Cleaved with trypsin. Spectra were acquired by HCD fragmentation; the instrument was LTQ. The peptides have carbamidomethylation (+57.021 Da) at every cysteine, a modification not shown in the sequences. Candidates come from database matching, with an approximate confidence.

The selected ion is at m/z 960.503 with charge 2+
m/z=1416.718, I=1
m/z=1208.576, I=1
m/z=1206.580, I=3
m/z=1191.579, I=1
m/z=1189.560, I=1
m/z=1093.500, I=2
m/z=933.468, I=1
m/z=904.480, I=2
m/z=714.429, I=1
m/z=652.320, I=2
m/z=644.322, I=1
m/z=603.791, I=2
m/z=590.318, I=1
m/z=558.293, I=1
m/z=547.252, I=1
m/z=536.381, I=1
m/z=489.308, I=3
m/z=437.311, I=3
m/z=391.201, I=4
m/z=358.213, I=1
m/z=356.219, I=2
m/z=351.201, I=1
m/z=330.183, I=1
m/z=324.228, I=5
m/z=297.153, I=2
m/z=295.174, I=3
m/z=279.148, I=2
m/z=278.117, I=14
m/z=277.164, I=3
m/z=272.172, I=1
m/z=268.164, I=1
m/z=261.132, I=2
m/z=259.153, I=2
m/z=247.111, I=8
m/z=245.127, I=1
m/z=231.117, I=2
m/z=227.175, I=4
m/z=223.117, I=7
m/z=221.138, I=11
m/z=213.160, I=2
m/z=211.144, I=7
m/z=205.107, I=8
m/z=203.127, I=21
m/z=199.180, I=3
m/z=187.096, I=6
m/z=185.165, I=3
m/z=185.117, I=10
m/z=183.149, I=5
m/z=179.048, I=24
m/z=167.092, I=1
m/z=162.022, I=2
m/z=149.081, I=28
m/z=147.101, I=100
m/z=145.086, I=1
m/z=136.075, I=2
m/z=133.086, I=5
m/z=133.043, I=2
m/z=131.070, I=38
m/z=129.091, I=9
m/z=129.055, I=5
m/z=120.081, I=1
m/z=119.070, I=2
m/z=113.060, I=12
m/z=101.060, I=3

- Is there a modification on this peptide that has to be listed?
  No, none.

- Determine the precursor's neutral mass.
  Neutral mass: 1918.991 Da; formula: (m/z − 1.00728) × 2.

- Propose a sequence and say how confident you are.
  LIEYATNQCLPLILVC - 99%

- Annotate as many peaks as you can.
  [(133.04, "C(cam) immonium"), (136.08, "Y immonium"), (179.05, "y1+"), (199.18, "a2+"), (227.18, "b2+"), (278.12, "y2+"), (356.22, "b3+"), (391.20, "y3+"), (590.32, "b5+"), (714.43, "y6+"), (933.47, "b8+"), (1093.50, "b9+"), (1189.56, "b10-NH3+"), (1206.58, "b10+"), (1416.72, "b12+")]

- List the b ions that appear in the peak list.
  b2, b3, b5, b8, b9, b10 and b12.